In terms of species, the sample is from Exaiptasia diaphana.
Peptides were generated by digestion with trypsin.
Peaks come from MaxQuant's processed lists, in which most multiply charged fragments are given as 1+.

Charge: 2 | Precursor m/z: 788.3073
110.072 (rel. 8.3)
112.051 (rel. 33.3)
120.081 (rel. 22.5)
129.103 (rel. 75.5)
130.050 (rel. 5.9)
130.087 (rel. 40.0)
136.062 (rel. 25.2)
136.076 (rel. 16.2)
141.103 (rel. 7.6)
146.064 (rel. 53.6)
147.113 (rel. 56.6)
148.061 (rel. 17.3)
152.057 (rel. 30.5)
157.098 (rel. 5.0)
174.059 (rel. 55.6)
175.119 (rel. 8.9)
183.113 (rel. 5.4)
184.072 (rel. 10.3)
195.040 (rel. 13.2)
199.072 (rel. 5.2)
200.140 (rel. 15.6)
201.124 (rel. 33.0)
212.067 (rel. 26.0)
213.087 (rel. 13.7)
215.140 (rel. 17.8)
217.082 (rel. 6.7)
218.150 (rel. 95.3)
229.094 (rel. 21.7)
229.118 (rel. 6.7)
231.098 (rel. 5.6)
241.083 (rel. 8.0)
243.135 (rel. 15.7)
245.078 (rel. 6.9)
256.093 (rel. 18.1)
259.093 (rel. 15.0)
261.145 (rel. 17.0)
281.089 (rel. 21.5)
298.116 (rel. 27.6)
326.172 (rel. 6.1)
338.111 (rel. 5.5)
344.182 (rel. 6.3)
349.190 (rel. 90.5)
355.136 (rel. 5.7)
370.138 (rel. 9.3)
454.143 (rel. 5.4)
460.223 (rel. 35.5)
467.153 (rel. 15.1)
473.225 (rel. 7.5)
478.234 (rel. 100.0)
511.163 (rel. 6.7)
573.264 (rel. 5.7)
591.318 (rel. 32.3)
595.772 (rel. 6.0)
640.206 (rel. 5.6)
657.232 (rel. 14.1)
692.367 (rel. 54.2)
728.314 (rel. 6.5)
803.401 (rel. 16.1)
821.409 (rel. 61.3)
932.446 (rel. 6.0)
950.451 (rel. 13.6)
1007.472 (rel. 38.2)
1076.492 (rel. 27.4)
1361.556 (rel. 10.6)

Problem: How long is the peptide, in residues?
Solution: It contains 13 residues.

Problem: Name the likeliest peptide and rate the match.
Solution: {"[+42.0106]-MNNS[+79.9663]GEETIEMAK": "almost certain"}

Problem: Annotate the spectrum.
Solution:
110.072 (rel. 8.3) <n/a>
112.051 (rel. 33.3) <n/a>
120.081 (rel. 22.5) <n/a>
129.103 (rel. 75.5) <y1-H2O>
130.050 (rel. 5.9) <n/a>
130.087 (rel. 40.0) <y1-NH3>
136.062 (rel. 25.2) <n/a>
136.076 (rel. 16.2) <n/a>
141.103 (rel. 7.6) <n/a>
146.064 (rel. 53.6) <a1>
147.113 (rel. 56.6) <y1>
148.061 (rel. 17.3) <n/a>
152.057 (rel. 30.5) <n/a>
157.098 (rel. 5.0) <n/a>
174.059 (rel. 55.6) <b1>
175.119 (rel. 8.9) <n/a>
183.113 (rel. 5.4) <n/a>
184.072 (rel. 10.3) <n/a>
195.040 (rel. 13.2) <n/a>
199.072 (rel. 5.2) <n/a>
200.140 (rel. 15.6) <y2-H2O>
201.124 (rel. 33.0) <y2-NH3>
212.067 (rel. 26.0) <n/a>
213.087 (rel. 13.7) <int. ET-H2O>
215.140 (rel. 17.8) <int. TI>
217.082 (rel. 6.7) <n/a>
218.150 (rel. 95.3) <y2>
229.094 (rel. 21.7) <int. NN>
229.118 (rel. 6.7) <n/a>
231.098 (rel. 5.6) <int. ET>
241.083 (rel. 8.0) <int. EE-H2O>
243.135 (rel. 15.7) <int. IE>
245.078 (rel. 6.9) <n/a>
256.093 (rel. 18.1) <n/a>
259.093 (rel. 15.0) <int. EE>
261.145 (rel. 17.0) <n/a>
281.089 (rel. 21.5) <n/a>
298.116 (rel. 27.6) <n/a>
326.172 (rel. 6.1) <int. ETI-H2O>
338.111 (rel. 5.5) <n/a>
344.182 (rel. 6.3) <int. ETI>
349.190 (rel. 90.5) <y3>
355.136 (rel. 5.7) <n/a>
370.138 (rel. 9.3) <n/a>
454.143 (rel. 5.4) <n/a>
460.223 (rel. 35.5) <y4-H2O>
467.153 (rel. 15.1) <n/a>
473.225 (rel. 7.5) <int. EETI>
478.234 (rel. 100.0) <y4>
511.163 (rel. 6.7) <n/a>
573.264 (rel. 5.7) <n/a>
591.318 (rel. 32.3) <y5>
595.772 (rel. 6.0) <y11-H3PO4^2>
640.206 (rel. 5.6) <n/a>
657.232 (rel. 14.1) <b6-H3PO4>
692.367 (rel. 54.2) <y6>
728.314 (rel. 6.5) <n/a>
803.401 (rel. 16.1) <y7-H2O>
821.409 (rel. 61.3) <y7>
932.446 (rel. 6.0) <y8-H2O>
950.451 (rel. 13.6) <y8>
1007.472 (rel. 38.2) <y9>
1076.492 (rel. 27.4) <y10-H3PO4>
1361.556 (rel. 10.6) <n/a>

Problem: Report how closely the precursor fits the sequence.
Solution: m/z calculated: 788.3070. Resulting error: +0.4 ppm.

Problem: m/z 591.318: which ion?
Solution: m/z 591.318: y5, the last 5 residues (IEMAK), charge 1+.

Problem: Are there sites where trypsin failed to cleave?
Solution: Missed cleavages: none.